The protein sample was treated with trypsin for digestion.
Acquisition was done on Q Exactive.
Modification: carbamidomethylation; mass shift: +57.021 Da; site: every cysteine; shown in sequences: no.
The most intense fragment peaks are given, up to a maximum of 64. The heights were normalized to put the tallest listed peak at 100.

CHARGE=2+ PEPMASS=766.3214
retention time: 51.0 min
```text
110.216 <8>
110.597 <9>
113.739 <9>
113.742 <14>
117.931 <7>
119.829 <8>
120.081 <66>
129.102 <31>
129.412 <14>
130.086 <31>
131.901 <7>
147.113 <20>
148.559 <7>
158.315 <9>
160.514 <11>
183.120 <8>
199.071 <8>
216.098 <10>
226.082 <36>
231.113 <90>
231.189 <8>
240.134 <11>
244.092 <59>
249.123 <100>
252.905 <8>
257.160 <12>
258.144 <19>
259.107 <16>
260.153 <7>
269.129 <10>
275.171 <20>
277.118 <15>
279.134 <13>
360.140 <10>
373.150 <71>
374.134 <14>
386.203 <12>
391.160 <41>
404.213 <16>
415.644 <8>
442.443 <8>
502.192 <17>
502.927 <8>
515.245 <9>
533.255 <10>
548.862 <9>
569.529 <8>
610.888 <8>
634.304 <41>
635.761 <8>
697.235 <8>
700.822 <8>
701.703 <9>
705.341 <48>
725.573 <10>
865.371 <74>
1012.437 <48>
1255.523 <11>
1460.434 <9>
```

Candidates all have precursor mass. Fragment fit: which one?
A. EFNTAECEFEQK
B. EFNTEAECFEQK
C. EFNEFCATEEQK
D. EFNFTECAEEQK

Candidate C. b and y ions with a match: 6 for A, 6 for B, 11 for C and 7 for D.

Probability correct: 0.99
Interpreted peaks:
F immonium	120.081
y1-H2O	129.102
y1-NH3	130.086
y1	147.113
internal NE-CO	216.098
internal NE-H2O	226.082
internal NE	244.092
a2	249.123
y2-H2O	257.160
y2-NH3	258.144
b2-H2O	259.107
y2	275.171
b2	277.118
internal TEE	360.140
b3-H2O	373.150
b3-NH3	374.134
y3-H2O	386.203
b3	391.160
y3	404.213
b4-H2O	502.192
y4-H2O	515.245
y4	533.255
y5	634.304
y6	705.341
y7	865.371
y8	1012.437
y10	1255.523